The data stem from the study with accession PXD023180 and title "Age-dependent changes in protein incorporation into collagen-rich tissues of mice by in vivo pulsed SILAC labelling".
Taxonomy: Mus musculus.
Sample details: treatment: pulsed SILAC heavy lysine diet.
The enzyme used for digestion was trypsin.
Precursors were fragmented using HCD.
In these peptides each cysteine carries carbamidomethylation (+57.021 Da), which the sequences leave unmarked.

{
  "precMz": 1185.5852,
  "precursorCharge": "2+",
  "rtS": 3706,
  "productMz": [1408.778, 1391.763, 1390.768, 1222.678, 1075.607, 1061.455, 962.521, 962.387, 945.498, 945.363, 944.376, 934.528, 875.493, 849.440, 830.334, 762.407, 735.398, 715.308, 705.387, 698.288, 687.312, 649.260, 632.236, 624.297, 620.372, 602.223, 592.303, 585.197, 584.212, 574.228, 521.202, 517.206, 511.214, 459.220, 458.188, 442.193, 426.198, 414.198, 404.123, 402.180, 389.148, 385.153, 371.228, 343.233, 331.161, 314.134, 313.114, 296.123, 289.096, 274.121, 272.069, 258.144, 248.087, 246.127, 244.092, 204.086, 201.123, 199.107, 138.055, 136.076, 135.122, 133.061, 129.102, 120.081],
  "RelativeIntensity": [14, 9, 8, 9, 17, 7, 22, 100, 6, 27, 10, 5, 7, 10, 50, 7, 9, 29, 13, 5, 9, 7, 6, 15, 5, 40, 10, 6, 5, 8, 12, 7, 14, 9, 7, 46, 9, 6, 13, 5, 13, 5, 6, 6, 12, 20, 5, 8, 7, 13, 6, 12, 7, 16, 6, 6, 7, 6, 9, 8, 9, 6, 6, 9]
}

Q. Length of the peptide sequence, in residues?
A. Length: 21 residues.

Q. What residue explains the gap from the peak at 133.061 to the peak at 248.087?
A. That is a gap of 115.026, so it matches aspartate (D) (residue mass 115.027).

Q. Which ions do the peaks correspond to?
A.
133.061: y1
248.087: y2
521.202: y4
649.260: y5
962.387: y8
1061.455: y9
201.123: b2
258.144: b3
371.228: b4
620.372: b6
735.398: b7
849.440: b8
962.521: b9
1075.607: b10
1222.678: b11
1408.778: b13
632.236: y5-NH3
944.376: y8-H2O
945.363: y8-NH3
945.498: b9-NH3
1390.768: b13-H2O
343.233: a4
934.528: a9
199.107: PT internal
244.092: DQ internal
246.127: CI-CO internal
274.121: CI internal
289.096: QC internal
296.123: PTD-H2O internal
314.134: PTD internal
389.148: CID internal
402.180: QCI internal
404.123: DQC internal
442.193: PTDQ internal
458.188: DDNI internal
517.206: DQCI internal
602.223: PTDQC internal
715.308: PTDQCI internal
120.081: imm(F)
1391.763: b13-H2O iso1

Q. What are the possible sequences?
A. SLGLK[+6.0201]DDNIIFSVPTDQCIDN
P(correct): 99%
Also possible: nothing close

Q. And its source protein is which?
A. Neutrophil gelatinase-associated lipocalin (Lcn2, P11672), residues 180 to 200.